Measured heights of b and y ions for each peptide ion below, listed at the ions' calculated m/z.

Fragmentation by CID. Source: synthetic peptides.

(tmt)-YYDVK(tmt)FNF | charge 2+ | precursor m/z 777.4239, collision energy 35
392.731 20 y(4)(2+)
393.234 120 b(1)
556.297 80 b(2)
564.329 240 b(5)(2+)
637.863 190 b(6)(2+)
671.324 999 b(3)
694.884 879 b(7)(2+)
770.392 40 b(4)
784.456 90 y(4)
883.524 839 y(5)
998.551 120 y(6)
1127.650 20 b(5)
1161.614 260 y(7)

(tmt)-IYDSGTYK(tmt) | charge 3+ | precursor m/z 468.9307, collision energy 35
270.173 80 y(2)(2+)
320.697 130 y(3)(2+)
343.254 20 b(1)
349.208 40 y(4)(2+)
376.276 899 y(1)
392.724 70 y(5)(2+)
450.237 300 y(6)(2+)
506.318 659 b(2)
539.339 999 y(2)
621.345 210 b(3)
640.387 190 y(3)
697.408 200 y(4)
708.377 90 b(4)
765.398 80 b(5)
784.440 10 y(5)

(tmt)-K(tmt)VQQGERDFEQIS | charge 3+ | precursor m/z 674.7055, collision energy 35
294.218 19 b(1)(2+)
343.752 37 b(2)(2+)
407.781 55 b(3)(2+)
471.810 55 b(4)(2+)
564.843 130 b(6)(2+)
587.428 55 b(1)
642.893 37 b(7)(2+)
700.407 203 b(8)(2+)
773.941 37 b(9)(2+)
838.462 351 b(10)(2+)
894.432 130 y(7)
902.491 999 b(11)(2+)
959.033 37 b(12)(2+)
1080.496 19 y(9)

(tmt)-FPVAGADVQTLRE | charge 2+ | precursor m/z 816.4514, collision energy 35
377.239 350 b(1)
417.246 10 y(3)
474.291 20 b(2)
518.293 20 y(4)
573.360 100 b(3)
628.336 30 y(12)(2+)
644.397 90 b(4)
646.352 20 y(5)
701.418 40 b(5)
742.925 200 b(12)(2+)
745.420 669 y(6)
772.456 50 b(6)
860.447 40 y(7)
887.482 500 b(7)
931.484 20 y(8)
986.551 70 b(8)
988.506 140 y(9)
1059.543 140 y(10)
1114.609 50 b(9)
1158.611 40 y(11)
1215.657 20 b(10)
1255.664 999 y(12)
1328.741 10 b(11)

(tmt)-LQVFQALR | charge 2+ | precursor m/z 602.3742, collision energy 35
175.119 150 y(1)
288.203 50 y(2)
343.254 589 b(1)
359.240 340 y(3)
471.313 629 b(2)
487.299 100 y(4)
570.381 859 b(3)
634.367 330 y(5)
717.450 420 b(4)
733.436 390 y(6)
845.508 579 b(5)
861.494 999 y(7)
916.545 879 b(6)
1029.629 589 b(7)

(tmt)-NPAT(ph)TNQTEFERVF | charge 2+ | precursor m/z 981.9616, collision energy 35
344.213 519 b(1)
421.256 150 y(3)
441.266 60 b(2)
464.232 20 y(7)(2+)
512.303 190 b(3)
528.261 30 y(8)(2+)
550.298 40 y(4)
585.283 40 y(9)(2+)
635.807 20 y(10)(2+)
693.317 60 b(4)
697.367 390 y(5)
726.314 70 y(11)(2+)
761.832 400 y(12)(2+)
794.365 160 b(5)
810.359 340 y(13)(2+)
826.409 140 y(6)
849.888 999 b(12)(2+)
899.422 799 b(13)(2+)
908.408 110 b(6)
927.457 230 y(7)
1036.466 70 b(7)
1055.516 100 y(8)
1137.514 10 b(8)
1169.559 579 y(9)
1266.557 140 b(9)
1270.606 999 y(10)
1413.625 40 b(10)
1451.620 60 y(11)
1522.657 649 y(12)
1542.667 100 b(11)
1619.710 529 y(13)

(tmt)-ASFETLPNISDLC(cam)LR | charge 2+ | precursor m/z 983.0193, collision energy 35
301.207 40 b(1)
388.239 60 b(2)
448.234 20 y(3)
535.308 60 b(3)
544.282 20 y(9)(2+)
561.318 450 y(4)
664.350 250 b(4)
676.345 30 y(5)
763.377 80 y(6)
765.398 370 b(5)
832.919 20 y(14)(2+)
876.461 40 y(7)
878.482 589 b(6)
990.504 20 y(8)
1087.556 999 y(9)
1089.578 70 b(8)
1200.641 160 y(10)
1202.662 90 b(9)
1289.694 20 b(10)
1301.688 270 y(11)
1404.721 330 b(11)
1430.731 120 y(12)
1517.805 30 b(12)
1577.799 80 y(13)
1664.831 140 y(14)
1677.836 20 b(13)
1790.920 40 b(14)

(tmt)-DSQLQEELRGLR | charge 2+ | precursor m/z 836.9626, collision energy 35
345.197 80 b(1)
560.288 20 b(3)
614.410 60 y(5)
664.868 999 y(11)(2+)
673.372 30 b(4)
743.452 60 y(6)
749.907 70 b(11)(2+)
801.430 30 b(5)
872.495 10 y(7)
930.473 70 b(6)
1059.516 80 b(7)
1172.600 30 b(8)
1328.728 60 y(11)
1498.806 40 b(11)

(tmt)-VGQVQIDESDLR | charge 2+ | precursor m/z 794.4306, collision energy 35
288.203 999 y(2)
329.239 102 b(1)
386.260 82 b(2)
403.230 41 y(3)
488.241 10 y(8)(2+)
490.262 102 y(4)
514.319 204 b(3)
601.804 71 y(10)(2+)
613.387 153 b(4)
619.305 601 y(5)
630.315 41 y(11)(2+)
734.332 71 y(6)
741.446 214 b(5)
847.416 41 y(7)
854.530 153 b(6)
969.557 601 b(7)
975.474 51 y(8)
1074.543 71 y(9)
1098.599 102 b(8)
1185.631 31 b(9)
1259.623 61 y(11)
1300.658 438 b(10)
1413.742 31 b(11)

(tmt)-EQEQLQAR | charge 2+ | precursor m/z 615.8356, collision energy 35
175.119 40 y(1)
246.156 30 y(2)
359.213 310 b(1)
372.704 50 y(6)(2+)
374.215 90 y(3)
487.271 470 b(2)
744.373 999 b(4)
857.457 569 b(5)
872.458 589 y(7)
985.515 519 b(6)
1056.552 370 b(7)

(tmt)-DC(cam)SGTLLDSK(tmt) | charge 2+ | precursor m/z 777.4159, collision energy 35
345.197 130 b(1)
376.276 80 y(1)
463.308 999 y(2)
505.228 70 b(2)
578.335 140 y(3)
592.260 60 b(3)
649.281 50 b(4)
691.419 130 y(4)
750.329 130 b(5)
804.503 90 y(5)
863.413 160 b(6)
905.551 40 y(6)
962.572 100 y(7)
976.497 150 b(7)
1049.604 80 y(8)
1091.524 949 b(8)
1178.556 40 b(9)
1209.635 110 y(9)

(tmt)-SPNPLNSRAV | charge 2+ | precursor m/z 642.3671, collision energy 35
317.202 420 b(1)
345.224 20 y(3)
378.722 10 y(7)(2+)
414.255 10 b(2)
432.257 50 y(4)
484.270 30 y(9)(2+)
528.298 430 b(3)
546.299 80 y(5)
548.309 709 b(8)(2+)
583.828 120 b(9)(2+)
625.351 50 b(4)
659.383 20 y(6)
738.435 260 b(5)
756.436 300 y(7)
852.478 170 b(6)
870.479 60 y(8)
939.510 60 b(7)
967.532 999 y(9)

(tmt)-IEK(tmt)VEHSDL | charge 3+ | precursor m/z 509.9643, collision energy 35
334.161 43 y(3)
415.281 87 b(3)(2+)
464.815 348 b(4)(2+)
471.220 87 y(4)
472.297 912 b(2)
529.337 999 b(5)(2+)
597.866 825 b(6)(2+)
641.382 130 b(7)(2+)
699.331 174 y(6)

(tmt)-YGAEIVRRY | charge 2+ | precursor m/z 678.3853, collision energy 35
338.182 37 y(2)
393.234 25 b(1)
450.255 12 b(2)
509.798 75 b(7)(2+)
521.292 25 b(3)
587.848 999 b(8)(2+)
650.335 137 b(4)
706.436 50 y(5)
763.419 50 b(5)
862.487 50 b(6)
963.537 12 y(8)
1018.588 75 b(7)